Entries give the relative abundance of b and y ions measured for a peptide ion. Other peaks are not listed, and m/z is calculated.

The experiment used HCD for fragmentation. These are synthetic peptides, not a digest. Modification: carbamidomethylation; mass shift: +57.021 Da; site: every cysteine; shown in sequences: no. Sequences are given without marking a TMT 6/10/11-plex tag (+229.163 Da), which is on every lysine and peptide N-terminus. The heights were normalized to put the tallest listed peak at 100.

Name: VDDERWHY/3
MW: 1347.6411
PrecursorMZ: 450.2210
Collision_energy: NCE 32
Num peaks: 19
182.0812 17 y1
319.1401 6 y2
329.2386 6 b1
331.1639 2 y4^2+
395.6852 32 y5^2+
422.7217 19 b5^2+
444.2656 21 b2
453.1987 3 y6^2+
505.2194 2 y3
510.7121 1 y7^2+
515.7614 9 b6^2+
559.2925 100 b3
584.2908 28 b7^2+
661.3205 1 y4
688.3351 6 b4
790.3631 2 y5
844.4362 1 b5
1020.4170 3 y7
1030.5155 1 b6

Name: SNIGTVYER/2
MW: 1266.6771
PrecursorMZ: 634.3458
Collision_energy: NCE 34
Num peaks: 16
175.1190 100 y1
304.1616 6 y2
317.2022 19 b1
431.2452 29 b2
467.2249 6 y3
544.3292 25 b3
566.2933 9 y4
601.3507 15 b4
667.3409 5 y5
702.3984 53 b5
724.3624 29 y6
801.4668 66 b6
837.4465 15 y7
951.4894 20 y8
964.5301 25 b7
1093.5728 40 b8

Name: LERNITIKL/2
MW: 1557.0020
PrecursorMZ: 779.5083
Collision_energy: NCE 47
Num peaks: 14
343.2543 100 b1
472.2969 82 b2
489.3598 61 y2
543.8635 13 y7^2+
602.4438 24 y3
628.3979 50 b3
703.4915 34 y4
713.9609 6 b8^2+
742.4409 27 b4
816.5756 13 y5
930.6185 15 y6
956.5726 10 b6
1069.6567 13 b7
1215.7622 8 y8

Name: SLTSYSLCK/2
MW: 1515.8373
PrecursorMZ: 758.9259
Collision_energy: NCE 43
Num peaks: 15
317.2022 100 b1
376.2757 38 y1
430.2863 45 b2
531.3340 38 b3
536.3064 44 y2
618.3660 40 b4
649.3904 17 y3
736.4225 25 y4
781.4293 17 b5
868.4614 22 b6
899.4858 7 y5
981.5454 3 b7
986.5178 8 y6
1087.5656 3 y7
1200.6495 3 y8

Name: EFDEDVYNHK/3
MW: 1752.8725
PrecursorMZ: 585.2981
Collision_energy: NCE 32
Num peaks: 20
257.1710 35 y2^2+
314.1924 22 y3^2+
359.2128 4 b1
376.2757 44 y1
395.7241 16 y4^2+
445.2583 22 y5^2+
502.7718 3 y6^2+
506.2812 3 b2
513.3347 38 y2
567.2931 5 y7^2+
621.3082 21 b3
627.3776 30 y3
689.8093 4 b9^2+
698.3408 2 y9^2+
750.3508 11 b4
790.4409 14 y4
865.3777 100 b5
964.4461 47 b6
1127.5094 15 b7
1241.5524 12 b8